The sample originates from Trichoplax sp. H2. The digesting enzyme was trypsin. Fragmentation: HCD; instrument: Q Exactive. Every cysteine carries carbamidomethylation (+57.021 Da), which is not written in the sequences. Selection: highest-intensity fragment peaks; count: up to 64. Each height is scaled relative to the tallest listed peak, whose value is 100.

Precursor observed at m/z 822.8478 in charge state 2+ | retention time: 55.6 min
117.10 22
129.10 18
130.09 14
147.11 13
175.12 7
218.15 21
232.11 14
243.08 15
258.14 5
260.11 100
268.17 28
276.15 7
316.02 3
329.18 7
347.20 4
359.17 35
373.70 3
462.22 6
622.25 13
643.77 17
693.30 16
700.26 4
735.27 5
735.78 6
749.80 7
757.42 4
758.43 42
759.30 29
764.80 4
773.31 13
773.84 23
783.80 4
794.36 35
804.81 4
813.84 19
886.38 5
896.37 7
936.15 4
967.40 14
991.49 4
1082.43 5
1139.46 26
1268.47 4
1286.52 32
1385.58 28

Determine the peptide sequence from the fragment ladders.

Precursor neutral mass is 1643.681 Da (m/z 822.8478, charge state 2+).

y series, reading in from the C-terminus, initial value water plus a proton (19.018):
y1 147.11: +128.09 = K
y2 218.15: +71.04 = A
y3 347.20: +129.05 = E
y4 462.22: +115.02 = D
y5 622.25: +160.03 = C(+57.02)
y6 759.30: +137.05 = H
y7 896.37: +137.07 = H
y8 967.40: +71.03 = A
y9 1082.43: +115.03 = D
y10 1139.46: +57.03 = G
y11 1286.52: +147.06 = F
y12 1385.58: +99.06 = V
Mass difference, last y ion to MH+: 259.11 = a gap (could be C(+57.02) + V, or M + Q, in either order)

Beginning at a proton (1.007), read the b ions from the N-terminus:
b2 260.11: +259.10 = a gap (could be C(+57.02) + V, or M + Q, in either order)
b3 359.17: +99.06 = V
b ion 886.38: +527.21 = residues not identified by this step

That gives <gap 259.10>VFGDAHHCDEAK; these steps do not settle the rest.

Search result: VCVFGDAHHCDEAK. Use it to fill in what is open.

259.10 Da is VC(cam), whose residues add up to 259.099.
The whole peptide comes to 1643.682 Da, against 1643.681 measured.

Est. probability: 99%
Peak assignments: b(2) (260.11); b(3) (359.17); y(11) (1286.52); y(6) (759.30); y(12) (1385.58); y(10) (1139.46); y(2) (218.15); parent-18^2 (813.84); y(1)-18 (129.10); y(11)^2 (643.77); y(12)^2 (693.30); a(2) (232.11); y(8) (967.40); y(1)-17 (130.09); y(1) (147.11); y(13)^2 (773.31); y(5) (622.25); y(3)-18 (329.18); b(13)^2 (749.80); y(7) (896.37); y(4) (462.22); y(9) (1082.43); b(8) (886.38); y(13)-17^2 (764.80); y(3) (347.20)